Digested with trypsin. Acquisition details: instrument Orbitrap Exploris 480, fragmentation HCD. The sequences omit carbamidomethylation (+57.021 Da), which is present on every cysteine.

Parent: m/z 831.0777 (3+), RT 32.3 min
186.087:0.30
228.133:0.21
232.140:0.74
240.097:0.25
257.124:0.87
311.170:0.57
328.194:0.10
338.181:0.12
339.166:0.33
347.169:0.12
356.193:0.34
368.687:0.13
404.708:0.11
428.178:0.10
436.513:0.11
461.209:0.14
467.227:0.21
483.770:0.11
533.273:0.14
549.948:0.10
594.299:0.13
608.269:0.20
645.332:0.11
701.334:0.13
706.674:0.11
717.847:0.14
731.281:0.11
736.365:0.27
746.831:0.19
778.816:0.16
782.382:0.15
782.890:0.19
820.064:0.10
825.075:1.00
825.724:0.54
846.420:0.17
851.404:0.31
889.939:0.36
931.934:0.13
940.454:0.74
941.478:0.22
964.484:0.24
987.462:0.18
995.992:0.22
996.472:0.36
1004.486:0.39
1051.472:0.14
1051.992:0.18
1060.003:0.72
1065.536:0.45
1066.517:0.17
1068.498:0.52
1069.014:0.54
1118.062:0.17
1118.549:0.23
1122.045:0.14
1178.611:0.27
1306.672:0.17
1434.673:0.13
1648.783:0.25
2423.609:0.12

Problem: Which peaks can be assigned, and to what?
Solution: [(186.087, "b2"), (228.133, "internal VQ"), (232.140, "y2"), (240.097, "b3-NH3"), (257.124, "b3"), (338.181, "b4-H2O"), (339.166, "b4-NH3"), (347.169, "y3"), (356.193, "b4"), (368.687, "y6 2+"), (461.209, "y4"), (467.227, "b5-NH3"), (533.273, "y9 2+"), (594.299, "b6-H2O"), (608.269, "y5"), (645.332, "y11-NH3 2+"), (736.365, "y6"), (782.382, "y13 2+"), (782.890, "y13 2+ 13C"), (825.075, "parent-H2O 3+"), (846.420, "y14 2+"), (851.404, "y7"), (889.939, "y15 2+"), (931.934, "y16-NH3 2+"), (940.454, "y16 2+"), (964.484, "y8"), (995.992, "y17-NH3 2+"), (1004.486, "y17 2+"), (1060.003, "y18-NH3 2+"), (1065.536, "y9"), (1118.062, "y19 2+"), (1122.045, "b20-NH3 2+"), (1178.611, "y10"), (1306.672, "y11")]

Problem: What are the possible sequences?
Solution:
- QGAVQQTSQEQQLTLDKFNN(+0.98)GR [99%]

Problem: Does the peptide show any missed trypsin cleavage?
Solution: 1 skipped, after K17.